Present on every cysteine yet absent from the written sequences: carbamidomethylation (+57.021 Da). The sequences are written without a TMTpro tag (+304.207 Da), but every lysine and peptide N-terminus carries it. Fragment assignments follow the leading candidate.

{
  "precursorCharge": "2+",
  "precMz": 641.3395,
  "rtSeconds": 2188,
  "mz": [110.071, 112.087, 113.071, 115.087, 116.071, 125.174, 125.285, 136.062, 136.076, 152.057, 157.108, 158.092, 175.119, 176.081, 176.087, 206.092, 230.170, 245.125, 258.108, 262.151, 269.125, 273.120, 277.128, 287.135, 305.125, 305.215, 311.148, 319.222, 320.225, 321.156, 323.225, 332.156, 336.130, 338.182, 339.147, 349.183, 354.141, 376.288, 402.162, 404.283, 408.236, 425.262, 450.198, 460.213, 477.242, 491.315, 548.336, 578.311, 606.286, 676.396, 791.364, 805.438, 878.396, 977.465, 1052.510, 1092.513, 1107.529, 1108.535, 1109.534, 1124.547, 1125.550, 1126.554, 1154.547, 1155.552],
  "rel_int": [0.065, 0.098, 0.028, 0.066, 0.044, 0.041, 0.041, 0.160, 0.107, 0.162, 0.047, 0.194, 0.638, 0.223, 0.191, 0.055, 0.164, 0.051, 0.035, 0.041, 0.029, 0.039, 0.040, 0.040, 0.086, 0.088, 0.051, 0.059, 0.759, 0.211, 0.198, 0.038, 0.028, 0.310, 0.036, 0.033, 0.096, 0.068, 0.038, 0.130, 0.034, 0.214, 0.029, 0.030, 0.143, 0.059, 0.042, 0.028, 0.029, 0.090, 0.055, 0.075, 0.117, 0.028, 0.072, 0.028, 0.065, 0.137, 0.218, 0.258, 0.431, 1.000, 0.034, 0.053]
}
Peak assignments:
* 112.087 = imm. R-17
* 157.108 = y1-18
* 158.092 = y1-17
* 175.119 = y1
* 245.125 = y2-17
* 262.151 = y2
* 273.120 = internal-SGQ
* 305.215 = cleaved tag
* 332.156 = y3-17
* 349.183 = y3
* 376.288 = a1
* 402.162 = internal-SGQE
* 404.283 = b1
* 460.213 = y4-17
* 477.242 = y4
* 491.315 = b2
* 548.336 = b3
* 606.286 = y5
* 676.396 = b4
* 791.364 = y7
* 805.438 = b5
* 878.396 = y8
Best candidate: VSGQEQSSR (0.99)
Intensity explained: 26%; Bond coverage: 8 of 8; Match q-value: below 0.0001; Protein: Protein angel homolog 2 (ANGEL2, Q5VTE6); Protein positions: 379-387; Organism: Homo sapiens; Residues whose order the peaks leave open: none

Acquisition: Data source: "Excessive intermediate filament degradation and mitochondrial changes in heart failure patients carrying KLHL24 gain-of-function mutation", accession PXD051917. The sample derives from Homo sapiens. Proteolytic enzyme: trypsin. Instrument = Orbitrap Exploris 480; fragmentation = HCD.